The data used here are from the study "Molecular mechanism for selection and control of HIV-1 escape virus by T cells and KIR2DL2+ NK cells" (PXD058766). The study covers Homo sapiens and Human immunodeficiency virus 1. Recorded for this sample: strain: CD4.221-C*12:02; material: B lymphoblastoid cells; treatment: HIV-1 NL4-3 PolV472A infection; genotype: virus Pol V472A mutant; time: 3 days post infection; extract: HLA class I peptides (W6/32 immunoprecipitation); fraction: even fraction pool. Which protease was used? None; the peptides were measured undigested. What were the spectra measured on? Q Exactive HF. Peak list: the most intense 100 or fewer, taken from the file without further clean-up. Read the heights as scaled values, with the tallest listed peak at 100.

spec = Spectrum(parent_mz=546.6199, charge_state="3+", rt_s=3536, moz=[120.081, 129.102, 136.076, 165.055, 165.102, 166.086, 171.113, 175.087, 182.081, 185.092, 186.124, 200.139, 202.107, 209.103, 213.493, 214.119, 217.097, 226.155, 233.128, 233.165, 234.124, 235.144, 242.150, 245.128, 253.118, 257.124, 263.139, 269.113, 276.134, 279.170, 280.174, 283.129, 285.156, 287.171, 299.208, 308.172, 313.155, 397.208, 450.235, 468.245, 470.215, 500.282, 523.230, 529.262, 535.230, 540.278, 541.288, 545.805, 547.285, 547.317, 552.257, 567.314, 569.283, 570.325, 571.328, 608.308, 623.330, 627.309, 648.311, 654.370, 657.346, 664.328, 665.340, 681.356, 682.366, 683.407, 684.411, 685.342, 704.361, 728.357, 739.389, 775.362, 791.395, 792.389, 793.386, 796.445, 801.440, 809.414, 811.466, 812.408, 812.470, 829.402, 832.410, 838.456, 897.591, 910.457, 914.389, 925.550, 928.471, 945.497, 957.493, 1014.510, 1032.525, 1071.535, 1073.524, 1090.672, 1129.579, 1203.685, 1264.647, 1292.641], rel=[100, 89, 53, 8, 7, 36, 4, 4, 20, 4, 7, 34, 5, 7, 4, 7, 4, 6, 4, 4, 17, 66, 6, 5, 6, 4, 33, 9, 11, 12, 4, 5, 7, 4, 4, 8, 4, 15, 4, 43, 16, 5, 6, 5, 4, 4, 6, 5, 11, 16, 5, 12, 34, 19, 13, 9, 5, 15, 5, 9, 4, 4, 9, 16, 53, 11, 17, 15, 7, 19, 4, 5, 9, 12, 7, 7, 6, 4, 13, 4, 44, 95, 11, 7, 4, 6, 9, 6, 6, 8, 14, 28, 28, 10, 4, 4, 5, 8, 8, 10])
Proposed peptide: NFAHVIFQNVAKSY (0.99)
PTMs: none
Error: +1.0 ppm
Intensity explained: 35%
Bond coverage: 10 of 13
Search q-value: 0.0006
Residues whose order the peaks leave open: N1-H4
Assigned peaks: 182.081 is y1 +Y, 269.113 is y2 +S, 397.208 is y3 +K, 468.245 is y4 +A, 567.314 is y5 +V, 681.356 is y6 +N, 809.414 is y7 +Q, 470.215 is b4, 569.283 is b5 +V, 682.366 is b6 +I, 957.493 is b8 +FQ, 1071.535 is b9 +N, 450.235 is y4-H2O, 664.328 is y6-NH3, 792.389 is y7-NH3, 552.257 is b5-NH3, 665.340 is b6-NH3, 812.408 is b7-NH3, 234.124 is a2, 541.288 is a5, 654.370 is a6, 285.156 is int NVA, 287.171 is int AKS, 299.208 is int VAK, 308.172 is int AHV, 120.081 is imm F, 136.076 is imm Y, 793.386 is y7-NH3 isotope
Probable second peptide in the scan: RVEYHFLSPYVSPKESPF, charge 4, m/z 546.28; its peaks: 166.086 is y1, 263.139 is y2, 685.342 is b5, 704.361 is y6, 791.395 is y7, 832.410 is b6, 945.497 is b7, 1032.525 is b8, 1129.579 is b9, 1292.641 is b10